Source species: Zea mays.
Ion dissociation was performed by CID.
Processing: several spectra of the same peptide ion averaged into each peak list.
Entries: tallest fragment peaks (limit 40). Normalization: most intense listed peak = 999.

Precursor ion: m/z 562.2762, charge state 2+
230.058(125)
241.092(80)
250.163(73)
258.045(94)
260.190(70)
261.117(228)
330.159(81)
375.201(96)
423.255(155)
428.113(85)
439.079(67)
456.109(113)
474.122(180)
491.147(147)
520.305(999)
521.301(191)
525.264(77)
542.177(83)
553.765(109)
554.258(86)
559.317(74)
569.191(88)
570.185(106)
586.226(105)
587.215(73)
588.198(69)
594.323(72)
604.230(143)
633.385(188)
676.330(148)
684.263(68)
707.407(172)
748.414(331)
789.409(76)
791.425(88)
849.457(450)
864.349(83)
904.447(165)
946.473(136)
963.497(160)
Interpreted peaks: 260.190 y2, 423.255 y3, 520.305 y4, 633.385 y5, 748.414 y6, 849.457 y7, 963.497 y8, 491.147 b4, 604.230 b5, 864.349 b7, 946.473 y8-NH3, 474.122 b4-NH3, 586.226 b5-H2O, 684.263 b6-NH3, 261.117 int(PY), 330.159 int(TDI), 521.301 y4 iso1
Suggested sequence: C(+57.02)NTDIPYLK 99%
Elemental formula: C49H78N12O16S
Monoisotopic mass: 1122.5379 Da
Explained intensity: 63%
Order not shown by the fragments: L8-K9